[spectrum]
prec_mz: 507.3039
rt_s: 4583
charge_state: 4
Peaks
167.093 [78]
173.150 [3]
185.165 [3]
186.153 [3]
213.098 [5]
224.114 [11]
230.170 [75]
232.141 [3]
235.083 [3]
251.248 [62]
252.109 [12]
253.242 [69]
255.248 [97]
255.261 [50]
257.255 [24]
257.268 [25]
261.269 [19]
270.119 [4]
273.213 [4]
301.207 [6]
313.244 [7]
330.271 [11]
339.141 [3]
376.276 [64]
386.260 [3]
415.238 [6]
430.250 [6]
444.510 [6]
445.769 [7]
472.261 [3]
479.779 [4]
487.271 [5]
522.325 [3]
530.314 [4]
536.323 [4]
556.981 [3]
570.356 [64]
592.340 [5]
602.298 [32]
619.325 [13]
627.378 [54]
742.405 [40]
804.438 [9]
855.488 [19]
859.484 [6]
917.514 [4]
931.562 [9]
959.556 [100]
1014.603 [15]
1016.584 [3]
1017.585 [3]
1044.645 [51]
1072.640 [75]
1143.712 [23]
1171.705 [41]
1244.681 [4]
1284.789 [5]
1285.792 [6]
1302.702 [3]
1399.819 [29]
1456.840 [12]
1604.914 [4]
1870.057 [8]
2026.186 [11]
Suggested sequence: (tmt)-AEGDK(tmt)LVIDGH(cam)K(tmt)
Match probability: 0.90
Also possible: none close
PTMs: a TMT 6/10/11-plex tag on the N-terminus, a TMT 6/10/11-plex tag on K5, carbamidomethylation on H11 and a TMT 6/10/11-plex tag on K12
Elemental formula: C81[13C]12H155N20[15N]3O26
Calculated mass: 2025.1827 Da
Precursor error: +1.9 ppm
Intensity explained: 56%
Cleavages seen: 11 of 11
Taxon: Cyprinodon variegatus
Observed mass: 2025.186 Da
Stretches of unproven order: none
Marked peaks:
m/z 376.276: y1 +K(tmt)
m/z 570.356: y2 +H(cam)
m/z 627.378: y3 +G
m/z 742.405: y4 +D
m/z 855.488: y5 +I
m/z 301.207: b1 +(tmt)-A
m/z 430.250: b2 +E
m/z 487.271: b3 +G
m/z 602.298: b4 +D
m/z 959.556: b5 +K(tmt)
m/z 1072.640: b6 +L
m/z 1171.705: b7 +V
m/z 1284.789: b8 +I
m/z 1399.819: b9 +D
m/z 1456.840: b10 +G
m/z 273.213: a1
m/z 931.562: a5
m/z 1044.645: a6
m/z 1143.712: a7
m/z 2026.186: prec
m/z 224.114: internal GH(cam)-CO
m/z 252.109: internal GH(cam)
m/z 530.314: internal GDK(tmt)
m/z 230.170: whole tag
m/z 1285.792: b8+i

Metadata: Organism(s): Cyprinodon variegatus. Conditions of this sample: run type: fraction series; material: liver; sex: male; TMT mix: 5 ethinyl estradiol 100 ng/L pools and 5 solvent control (DMSO) pools; time: 7 days exposure. The proteins underwent trypsin digestion. Note that the instrument was LTQ Orbitrap Elite.